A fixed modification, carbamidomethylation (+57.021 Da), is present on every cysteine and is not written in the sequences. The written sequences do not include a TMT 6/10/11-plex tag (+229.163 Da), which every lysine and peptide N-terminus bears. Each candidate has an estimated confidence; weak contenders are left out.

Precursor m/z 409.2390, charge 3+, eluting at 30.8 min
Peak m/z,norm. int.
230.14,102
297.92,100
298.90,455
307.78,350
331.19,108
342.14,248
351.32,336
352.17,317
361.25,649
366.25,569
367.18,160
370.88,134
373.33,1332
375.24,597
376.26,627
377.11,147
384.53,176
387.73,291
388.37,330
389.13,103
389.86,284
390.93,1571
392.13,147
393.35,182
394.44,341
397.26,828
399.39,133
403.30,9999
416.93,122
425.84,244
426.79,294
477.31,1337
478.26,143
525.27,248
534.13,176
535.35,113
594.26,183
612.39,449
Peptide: HSASHTK
Certainty: 0.98
Other candidates: -
Matched intensity: 59%
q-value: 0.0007
Residues the ladder does not order: H1-A3
Fragment annotation:
351.32,y4++
375.24,b5++
376.26,y1
377.11,y1 isotope
403.30,precursor-H2O+++
425.84,b6++
477.31,y2
478.26,y2 isotope
525.27,b3
612.39,b4

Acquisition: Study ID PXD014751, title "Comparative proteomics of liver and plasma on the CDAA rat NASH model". This sample is of Rattus norvegicus origin. Conditions of this sample: strain: Han Wistar (RjHan:WI); time: 12 weeks on diet; diet: CDAA and CSAA animals mixed in one TMT plex. Enzyme: trypsin. Measured on Orbitrap Fusion Lumos (CID). Fragments were measured at unit resolution, so match them within 0.5 m/z.